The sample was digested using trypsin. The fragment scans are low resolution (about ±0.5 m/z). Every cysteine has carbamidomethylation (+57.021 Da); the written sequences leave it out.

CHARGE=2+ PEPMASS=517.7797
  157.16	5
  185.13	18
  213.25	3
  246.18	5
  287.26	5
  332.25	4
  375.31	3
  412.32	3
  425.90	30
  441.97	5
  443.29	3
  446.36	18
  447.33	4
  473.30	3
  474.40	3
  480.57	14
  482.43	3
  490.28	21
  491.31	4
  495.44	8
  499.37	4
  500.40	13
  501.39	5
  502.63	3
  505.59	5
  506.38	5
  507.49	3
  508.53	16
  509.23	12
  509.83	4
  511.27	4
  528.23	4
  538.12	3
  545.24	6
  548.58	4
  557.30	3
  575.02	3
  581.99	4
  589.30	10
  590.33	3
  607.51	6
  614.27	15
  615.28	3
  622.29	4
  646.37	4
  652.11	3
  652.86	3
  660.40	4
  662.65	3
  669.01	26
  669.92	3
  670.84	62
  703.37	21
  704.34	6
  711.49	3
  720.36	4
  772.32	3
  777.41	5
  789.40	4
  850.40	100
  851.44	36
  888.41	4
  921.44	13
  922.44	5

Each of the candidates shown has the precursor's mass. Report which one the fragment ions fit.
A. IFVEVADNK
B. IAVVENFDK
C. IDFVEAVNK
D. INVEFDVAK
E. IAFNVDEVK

IAFNVDEVK (E).

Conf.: 99%
Marked peaks: 157.16 [a2], 185.13 [b2], 246.18 [y2], 332.25 [b3], 375.31 [y3], 425.90 [y7 2+], 446.36 [b4], 447.33 [b4 13C], 473.30 [y4-NH3], 490.28 [y4], 491.31 [y4 13C], 508.53 [prec-H2O 2+], 528.23 [b5-NH3], 545.24 [b5], 589.30 [y5], 590.33 [y5 13C], 660.40 [b6], 703.37 [y6], 704.34 [y6 13C], 772.32 [b7-NH3], 789.40 [b7], 850.40 [y7], 851.44 [y7 13C], 888.41 [b8], 921.44 [y8], 922.44 [y8 13C]